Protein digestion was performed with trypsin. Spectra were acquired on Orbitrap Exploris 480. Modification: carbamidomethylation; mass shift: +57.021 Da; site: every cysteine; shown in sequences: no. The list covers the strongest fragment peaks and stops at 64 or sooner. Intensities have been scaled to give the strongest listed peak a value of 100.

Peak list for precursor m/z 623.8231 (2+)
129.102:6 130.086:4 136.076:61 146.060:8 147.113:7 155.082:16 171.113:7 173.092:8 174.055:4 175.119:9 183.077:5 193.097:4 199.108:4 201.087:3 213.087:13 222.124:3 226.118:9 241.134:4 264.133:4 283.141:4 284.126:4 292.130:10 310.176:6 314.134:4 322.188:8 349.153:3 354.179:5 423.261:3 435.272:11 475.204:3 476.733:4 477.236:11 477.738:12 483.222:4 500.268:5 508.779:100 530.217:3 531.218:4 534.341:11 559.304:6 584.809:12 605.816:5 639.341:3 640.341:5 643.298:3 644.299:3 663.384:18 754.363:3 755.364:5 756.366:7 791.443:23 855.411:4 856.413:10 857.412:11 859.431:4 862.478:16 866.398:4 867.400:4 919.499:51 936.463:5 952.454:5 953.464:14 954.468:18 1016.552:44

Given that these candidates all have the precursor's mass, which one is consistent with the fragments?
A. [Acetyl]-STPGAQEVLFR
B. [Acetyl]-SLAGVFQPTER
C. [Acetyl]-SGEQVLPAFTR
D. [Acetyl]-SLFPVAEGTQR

Option A.

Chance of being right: 0.99
What each peak is: int(PG) 155.082, int(TP-CO) 171.113, y1 175.119, int(TP) 199.108, b2-H2O 213.087, int(PGA) 226.118, y2 322.188, int(PGAQ) 354.179, y3 435.272, int(PGAQE) 483.222, y9-NH3++ 500.268, y9++ 508.779, y4 534.341, y10++ 559.304, y5 663.384, y6 791.443, y7 862.478, y8 919.499, y9 1016.552